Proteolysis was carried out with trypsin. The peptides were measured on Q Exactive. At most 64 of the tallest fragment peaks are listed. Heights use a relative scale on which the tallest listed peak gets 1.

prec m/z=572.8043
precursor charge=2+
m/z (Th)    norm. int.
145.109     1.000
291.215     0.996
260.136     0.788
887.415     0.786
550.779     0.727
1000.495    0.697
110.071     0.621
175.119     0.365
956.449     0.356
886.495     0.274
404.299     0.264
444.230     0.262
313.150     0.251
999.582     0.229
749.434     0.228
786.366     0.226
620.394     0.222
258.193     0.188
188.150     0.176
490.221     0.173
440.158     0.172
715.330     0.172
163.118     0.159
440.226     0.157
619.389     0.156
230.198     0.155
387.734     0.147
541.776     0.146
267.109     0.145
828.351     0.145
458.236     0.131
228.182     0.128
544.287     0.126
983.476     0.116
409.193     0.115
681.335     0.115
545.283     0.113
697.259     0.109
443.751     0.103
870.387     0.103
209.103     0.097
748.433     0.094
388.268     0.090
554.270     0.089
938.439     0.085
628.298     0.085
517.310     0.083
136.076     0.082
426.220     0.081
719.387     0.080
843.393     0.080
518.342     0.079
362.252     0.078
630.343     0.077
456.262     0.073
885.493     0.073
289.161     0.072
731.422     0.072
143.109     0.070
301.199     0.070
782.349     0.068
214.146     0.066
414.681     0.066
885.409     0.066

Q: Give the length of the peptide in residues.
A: It contains 9 residues.

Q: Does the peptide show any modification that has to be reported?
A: Yes, as follows: an iTRAQ 4-plex tag on the N-terminus.

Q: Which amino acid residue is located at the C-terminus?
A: It is arginine (R).

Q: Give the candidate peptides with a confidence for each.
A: (itraq4)-ITASMAHNR
How sure: 99%

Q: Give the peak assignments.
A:
110.071 → immonium H
145.109 → tag ion
175.119 → y1
230.198 → a1
258.193 → b1
289.161 → y2
409.193 → y3-NH3
426.220 → y3
517.310 → b4
628.298 → y5
630.343 → b5-H2O
715.330 → y6
719.387 → b6
786.366 → y7
870.387 → y8-NH3
887.415 → y8

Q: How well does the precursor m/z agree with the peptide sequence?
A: Calc. m/z 572.8043, error 0.0 ppm.

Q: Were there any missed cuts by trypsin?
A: No missed cleavages.